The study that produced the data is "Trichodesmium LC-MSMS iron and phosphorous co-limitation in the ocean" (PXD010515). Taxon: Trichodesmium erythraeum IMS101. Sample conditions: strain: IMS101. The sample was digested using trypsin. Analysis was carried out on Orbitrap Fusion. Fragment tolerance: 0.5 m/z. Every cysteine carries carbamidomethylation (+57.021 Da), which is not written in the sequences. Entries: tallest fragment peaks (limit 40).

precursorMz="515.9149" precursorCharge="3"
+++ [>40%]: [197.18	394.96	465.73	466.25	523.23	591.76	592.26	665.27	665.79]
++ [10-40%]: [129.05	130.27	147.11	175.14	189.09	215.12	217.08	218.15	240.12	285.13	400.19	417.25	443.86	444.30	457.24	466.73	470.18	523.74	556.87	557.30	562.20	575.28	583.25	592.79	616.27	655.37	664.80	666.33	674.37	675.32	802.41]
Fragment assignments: 175.14 is y1, 417.25 is y3, 465.73 is y7++, 523.23 is y8++, 591.76 is y9++, 394.96 is y9+++, 665.27 is y10++, 217.08 is b2, 616.27 is b5, 400.19 is y3-NH3, 189.09 is a2
Likeliest peptide: SEFHDVREELER [99%]
Modified residues: none; Chemical formula: C65H100N20O24; Calculated monoisotopic mass: 1544.7219 Da; Mass error: +0.6 ppm; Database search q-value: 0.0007; Protein: Chromosome segregation ATPase-like protein (Tery_1496, Q115P1); Organism: Trichodesmium erythraeum; Neutral mass: 1544.723 Da; Order not shown by the fragments: S1-E2, V6-E9, L10-E11